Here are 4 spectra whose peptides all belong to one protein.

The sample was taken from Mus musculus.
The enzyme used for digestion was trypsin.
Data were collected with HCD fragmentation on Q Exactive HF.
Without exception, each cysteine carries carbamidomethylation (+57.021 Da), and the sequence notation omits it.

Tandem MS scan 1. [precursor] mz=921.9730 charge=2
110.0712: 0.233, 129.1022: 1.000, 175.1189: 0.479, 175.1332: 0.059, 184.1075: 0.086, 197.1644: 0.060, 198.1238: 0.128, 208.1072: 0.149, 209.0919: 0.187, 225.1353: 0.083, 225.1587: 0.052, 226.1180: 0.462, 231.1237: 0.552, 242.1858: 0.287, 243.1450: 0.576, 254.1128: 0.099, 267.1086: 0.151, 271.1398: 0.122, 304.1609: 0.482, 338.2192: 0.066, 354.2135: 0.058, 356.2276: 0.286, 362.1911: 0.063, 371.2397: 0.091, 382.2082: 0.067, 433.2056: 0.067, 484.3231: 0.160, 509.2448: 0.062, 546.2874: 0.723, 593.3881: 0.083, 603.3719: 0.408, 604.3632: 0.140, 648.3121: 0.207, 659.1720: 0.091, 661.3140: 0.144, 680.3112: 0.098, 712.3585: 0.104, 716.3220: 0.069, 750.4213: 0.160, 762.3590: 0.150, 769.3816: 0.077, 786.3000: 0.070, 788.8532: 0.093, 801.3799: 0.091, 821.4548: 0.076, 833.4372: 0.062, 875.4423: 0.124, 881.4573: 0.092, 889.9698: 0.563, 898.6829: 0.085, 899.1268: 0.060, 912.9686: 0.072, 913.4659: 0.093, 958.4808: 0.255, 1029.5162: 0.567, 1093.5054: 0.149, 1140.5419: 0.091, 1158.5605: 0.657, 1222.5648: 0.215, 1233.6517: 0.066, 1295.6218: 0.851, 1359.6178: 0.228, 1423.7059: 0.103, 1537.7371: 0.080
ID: LKNKHEAM[Oxidation]ITDLEER
Estimated probability: 99%
Labelled peaks: 110.0712 -> Imm-H; 175.1189 -> y1; 225.1587 -> b2-NH3; 242.1858 -> b2; 304.1609 -> y2; 338.2192 -> b3-H2O; 356.2276 -> b3; 371.2397 -> internal-KNK; 433.2056 -> y3; 484.3231 -> b4; 509.2448 -> internal-NKHE; 546.2874 -> y4; 603.3719 -> b5-H2O; 604.3632 -> b5-NH3; 648.3121 -> y11-CH4SO++; 661.3140 -> y5; 680.3112 -> y11++; 750.4213 -> b6; 762.3590 -> y6; 769.3816 -> y13-CH4SO++; 801.3799 -> y13++; 821.4548 -> b7; 875.4423 -> y7; 889.9698 -> prec-CH4SO++; 912.9686 -> prec-H2O++; 913.4659 -> prec-NH3++; 958.4808 -> y8-CH4SO; 1029.5162 -> y9-CH4SO; 1093.5054 -> y9; 1158.5605 -> y10-CH4SO; 1222.5648 -> y10; 1233.6517 -> b11-CH4SO; 1295.6218 -> y11-CH4SO; 1359.6178 -> y11; 1423.7059 -> y12-CH4SO

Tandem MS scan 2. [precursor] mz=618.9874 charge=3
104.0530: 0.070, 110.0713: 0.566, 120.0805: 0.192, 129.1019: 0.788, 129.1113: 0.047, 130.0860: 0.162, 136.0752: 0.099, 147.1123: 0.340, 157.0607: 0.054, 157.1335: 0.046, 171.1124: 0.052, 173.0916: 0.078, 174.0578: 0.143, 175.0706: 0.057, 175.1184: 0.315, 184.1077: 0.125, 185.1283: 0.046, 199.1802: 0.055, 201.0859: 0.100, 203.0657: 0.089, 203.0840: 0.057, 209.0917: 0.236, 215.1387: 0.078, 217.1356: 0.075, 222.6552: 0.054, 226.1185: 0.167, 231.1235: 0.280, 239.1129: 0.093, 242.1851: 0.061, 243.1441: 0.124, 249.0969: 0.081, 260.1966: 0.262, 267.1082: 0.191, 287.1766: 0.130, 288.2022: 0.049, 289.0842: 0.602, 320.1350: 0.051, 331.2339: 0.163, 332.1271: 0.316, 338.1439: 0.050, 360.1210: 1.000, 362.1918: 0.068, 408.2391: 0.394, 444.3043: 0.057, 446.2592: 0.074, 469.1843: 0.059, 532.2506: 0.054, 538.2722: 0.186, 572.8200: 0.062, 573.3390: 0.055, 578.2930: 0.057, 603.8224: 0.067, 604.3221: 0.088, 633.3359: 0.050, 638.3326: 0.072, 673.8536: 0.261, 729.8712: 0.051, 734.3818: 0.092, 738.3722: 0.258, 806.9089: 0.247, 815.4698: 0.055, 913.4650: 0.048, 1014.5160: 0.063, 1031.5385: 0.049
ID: NKHEAMITDLEERLR
Estimated probability: 99%
Labelled peaks: 104.0530 -> Imm-M; 110.0713 -> Imm-H; 129.1113 -> Imm-R; 175.1184 -> y1; 222.6552 -> y3++; 226.1185 -> b2-NH3; 243.1441 -> b2; 287.1766 -> y4++; 288.2022 -> y2; 320.1350 -> internal-HEA-H2O; 332.1271 -> internal-EAM; 338.1439 -> internal-HEA; 362.1918 -> b3-H2O; 408.2391 -> y6++; 444.3043 -> y3; 469.1843 -> internal-HEAM; 538.2722 -> y13+++; 572.8200 -> y9++; 573.3390 -> y4; 638.3326 -> y10++; 673.8536 -> y11++; 729.8712 -> y12-NH3++; 738.3722 -> y12++; 806.9089 -> y13++; 815.4698 -> y6; 913.4650 -> y7-NH3; 1014.5160 -> y8-NH3; 1031.5385 -> y8

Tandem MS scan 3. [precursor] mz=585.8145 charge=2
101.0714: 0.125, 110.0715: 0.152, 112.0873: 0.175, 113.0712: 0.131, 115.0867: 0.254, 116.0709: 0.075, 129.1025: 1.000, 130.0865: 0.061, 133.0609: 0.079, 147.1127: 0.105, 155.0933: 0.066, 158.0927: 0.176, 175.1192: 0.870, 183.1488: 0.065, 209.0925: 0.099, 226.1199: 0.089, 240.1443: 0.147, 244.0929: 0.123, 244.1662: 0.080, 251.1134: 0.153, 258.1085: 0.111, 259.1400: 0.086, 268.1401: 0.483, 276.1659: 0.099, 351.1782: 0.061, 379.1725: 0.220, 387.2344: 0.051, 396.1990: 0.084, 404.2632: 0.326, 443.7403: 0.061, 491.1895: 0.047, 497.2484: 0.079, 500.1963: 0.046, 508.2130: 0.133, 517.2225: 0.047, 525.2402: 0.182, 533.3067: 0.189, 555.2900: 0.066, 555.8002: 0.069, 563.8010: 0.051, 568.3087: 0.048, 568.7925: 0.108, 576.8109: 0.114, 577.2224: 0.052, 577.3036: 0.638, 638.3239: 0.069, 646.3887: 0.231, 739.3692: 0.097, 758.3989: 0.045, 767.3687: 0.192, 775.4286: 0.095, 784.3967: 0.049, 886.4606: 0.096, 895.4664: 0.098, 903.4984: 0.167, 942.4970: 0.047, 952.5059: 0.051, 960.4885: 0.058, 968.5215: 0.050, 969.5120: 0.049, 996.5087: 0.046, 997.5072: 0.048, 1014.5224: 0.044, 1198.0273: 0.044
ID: [Gln->pyro-Glu]-QRQELEKTR
Estimated probability: 99%
Labelled peaks: 101.0714 -> Imm-Q; 112.0873 -> Imm-R-NH3; 158.0927 -> y1-NH3; 175.1192 -> y1; 240.1443 -> a2; 251.1134 -> b2-NH3; 258.1085 -> internal-QE; 259.1400 -> y2-NH3; 268.1401 -> b2; 276.1659 -> y2; 379.1725 -> b3-NH3; 387.2344 -> y3-NH3; 396.1990 -> b3; 404.2632 -> y3; 443.7403 -> y7-NH3++; 497.2484 -> a4; 508.2130 -> b4-NH3; 525.2402 -> b4; 533.3067 -> y4; 576.8109 -> prec-H2O++; 577.3036 -> prec-NH3++; 638.3239 -> b5; 646.3887 -> y5; 739.3692 -> a6; 758.3989 -> y6-NH3; 767.3687 -> b6; 775.4286 -> y6; 886.4606 -> y7-NH3; 895.4664 -> b7; 903.4984 -> y7; 968.5215 -> a8; 996.5087 -> b8; 997.5072 -> b8 iso1

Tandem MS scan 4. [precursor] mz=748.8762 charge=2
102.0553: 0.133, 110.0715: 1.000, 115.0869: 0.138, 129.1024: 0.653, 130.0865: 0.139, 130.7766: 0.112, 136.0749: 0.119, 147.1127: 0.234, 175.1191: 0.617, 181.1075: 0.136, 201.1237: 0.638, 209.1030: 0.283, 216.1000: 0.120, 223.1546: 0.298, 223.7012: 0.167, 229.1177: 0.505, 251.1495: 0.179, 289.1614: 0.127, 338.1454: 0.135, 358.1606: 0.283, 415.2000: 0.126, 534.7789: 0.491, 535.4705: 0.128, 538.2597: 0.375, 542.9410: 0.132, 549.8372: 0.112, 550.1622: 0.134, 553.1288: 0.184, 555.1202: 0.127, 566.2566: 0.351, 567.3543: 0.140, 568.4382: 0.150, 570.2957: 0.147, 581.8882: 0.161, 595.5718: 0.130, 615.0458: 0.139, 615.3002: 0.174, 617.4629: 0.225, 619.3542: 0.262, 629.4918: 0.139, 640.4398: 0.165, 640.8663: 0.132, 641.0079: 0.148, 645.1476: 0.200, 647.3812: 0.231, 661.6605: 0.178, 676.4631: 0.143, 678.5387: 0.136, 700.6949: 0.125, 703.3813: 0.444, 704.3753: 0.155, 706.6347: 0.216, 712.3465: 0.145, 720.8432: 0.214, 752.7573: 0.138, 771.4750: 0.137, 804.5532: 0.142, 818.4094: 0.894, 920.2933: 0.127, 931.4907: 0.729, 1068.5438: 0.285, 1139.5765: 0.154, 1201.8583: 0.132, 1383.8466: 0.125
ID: DLEAHIDTANKNR
Estimated probability: 99%
Labelled peaks: 102.0553 -> Imm-E; 110.0715 -> Imm-H; 175.1191 -> y1; 181.1075 -> internal-AH-CO; 201.1237 -> a2; 209.1030 -> internal-AH; 223.1546 -> internal-HI-CO; 229.1177 -> b2; 251.1495 -> internal-HI; 289.1614 -> y2; 338.1454 -> internal-EAH; 358.1606 -> b3; 534.7789 -> y9++; 538.2597 -> a5; 566.2566 -> b5; 570.2957 -> y10++; 703.3813 -> y6; 818.4094 -> y7; 931.4907 -> y8; 1068.5438 -> y9; 1139.5765 -> y10

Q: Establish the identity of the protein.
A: Myosin-9 (Myh9, Q8VDD5).